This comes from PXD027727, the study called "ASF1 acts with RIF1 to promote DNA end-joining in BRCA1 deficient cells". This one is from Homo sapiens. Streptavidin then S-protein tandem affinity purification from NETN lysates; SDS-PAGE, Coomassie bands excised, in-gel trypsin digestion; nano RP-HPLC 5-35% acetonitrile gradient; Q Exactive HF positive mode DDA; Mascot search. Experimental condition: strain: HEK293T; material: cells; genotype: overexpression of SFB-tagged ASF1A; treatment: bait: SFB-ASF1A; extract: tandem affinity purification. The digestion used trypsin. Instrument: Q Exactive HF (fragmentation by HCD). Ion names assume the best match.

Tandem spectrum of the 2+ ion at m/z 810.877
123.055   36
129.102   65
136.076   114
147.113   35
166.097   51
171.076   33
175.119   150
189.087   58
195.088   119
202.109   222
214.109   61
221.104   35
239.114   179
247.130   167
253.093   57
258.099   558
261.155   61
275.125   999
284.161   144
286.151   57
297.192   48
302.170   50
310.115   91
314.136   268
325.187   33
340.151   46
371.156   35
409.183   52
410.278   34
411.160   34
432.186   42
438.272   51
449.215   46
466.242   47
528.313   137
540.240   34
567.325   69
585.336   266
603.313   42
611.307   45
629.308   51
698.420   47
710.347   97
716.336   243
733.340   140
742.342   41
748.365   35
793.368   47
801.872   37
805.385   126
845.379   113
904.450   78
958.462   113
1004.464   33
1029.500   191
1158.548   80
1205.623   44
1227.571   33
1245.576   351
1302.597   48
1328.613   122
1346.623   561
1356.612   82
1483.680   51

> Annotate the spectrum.
y1 +R 175.119 | y3 +YQ 466.242 | y4 +Y 629.308 | y5 +S 716.336 | y6 +E 845.379 | y7 +I 958.462 | y8 +A 1029.500 | y9 +E 1158.548 | y10 +S 1245.576 | y11 +T 1346.623 | y12 +H 1483.680 | y12++ 742.342 | b2 +HH 275.125 | y2-NH3 286.151 | y3-NH3 449.215 | y10-H2O 1227.571 | y11-H2O 1328.613 | y12-H2O++ 733.340 | a2 247.130 | p-H2O++ 801.872 | int(TS-H2O) 171.076 | int(TS) 189.087 | int(HT-H2O) 221.104 | int(HT) 239.114 | Y immonium 136.076

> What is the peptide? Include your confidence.
HHTSEAIESYYQR
Probability correct: 0.99
Other possibilities: -

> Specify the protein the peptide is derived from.
CDAN1-interacting nuclease 1 (CDIN1, Q9Y2V0), residues 59 to 71.